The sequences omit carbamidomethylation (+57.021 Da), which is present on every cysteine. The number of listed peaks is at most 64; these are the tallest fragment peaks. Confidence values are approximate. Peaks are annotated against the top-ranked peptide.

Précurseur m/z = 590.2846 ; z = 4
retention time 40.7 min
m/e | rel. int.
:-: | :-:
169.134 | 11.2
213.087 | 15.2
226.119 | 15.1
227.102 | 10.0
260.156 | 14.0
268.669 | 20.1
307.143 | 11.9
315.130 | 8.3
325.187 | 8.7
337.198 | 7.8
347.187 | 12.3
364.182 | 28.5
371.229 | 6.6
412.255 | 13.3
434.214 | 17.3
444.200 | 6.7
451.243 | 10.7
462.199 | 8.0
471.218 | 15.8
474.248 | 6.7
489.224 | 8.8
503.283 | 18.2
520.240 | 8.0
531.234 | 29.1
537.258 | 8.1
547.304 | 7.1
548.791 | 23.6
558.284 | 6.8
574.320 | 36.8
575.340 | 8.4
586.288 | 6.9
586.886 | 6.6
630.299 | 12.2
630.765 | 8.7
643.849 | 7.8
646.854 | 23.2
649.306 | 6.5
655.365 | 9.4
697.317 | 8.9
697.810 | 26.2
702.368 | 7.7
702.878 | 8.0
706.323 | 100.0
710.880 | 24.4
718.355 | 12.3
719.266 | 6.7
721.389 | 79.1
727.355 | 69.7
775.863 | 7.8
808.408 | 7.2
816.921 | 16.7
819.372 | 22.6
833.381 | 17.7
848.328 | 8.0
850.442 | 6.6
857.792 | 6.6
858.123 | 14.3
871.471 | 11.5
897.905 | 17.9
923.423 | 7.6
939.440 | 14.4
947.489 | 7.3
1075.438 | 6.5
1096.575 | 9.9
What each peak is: 503.283 y4 | 574.320 y5 | 721.389 y6 | 850.442 y7 | 947.489 y8 | 474.248 y8(2+) | 718.355 y12(2+) | 775.863 y13(2+) | 833.381 y14(2+) | 897.905 y15(2+) | 337.198 b3 | 451.243 b4 | 347.187 b6(2+) | 808.408 b7 | 923.423 b8 | 649.306 b11(2+) | 706.323 b12(2+) | 471.218 b12(3+) | 819.372 b14(2+) | 371.229 y3-NH3 | 434.214 b4-NH3 | 547.304 b5-NH3 | 697.317 b12-H2O(2+) | 697.810 b12-NH3(2+) | 227.102 PE internal | 315.130 ADQ internal | 462.199 FADQ internal | 489.224 SRMN internal
Hits: {"KAHNIEDDSRMNPEFADQIK": 0.99}
Modified residues: none
Precursor mass error: +1.0 ppm
Bond coverage: 12 of 19
Protein match: ERC protein 2 (ERC2, O15083)
Organism: Homo sapiens
Measured neutral mass: 2357.109 Da

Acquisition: The sample is from Homo sapiens. Conditions of this sample: strain: U2OS; treatment: hydroxyurea; time: 24 h; extract: His10-SUMO-2 conjugate purification (denaturing). Protein digestion was performed with trypsin. Fragmentation technique: HCD.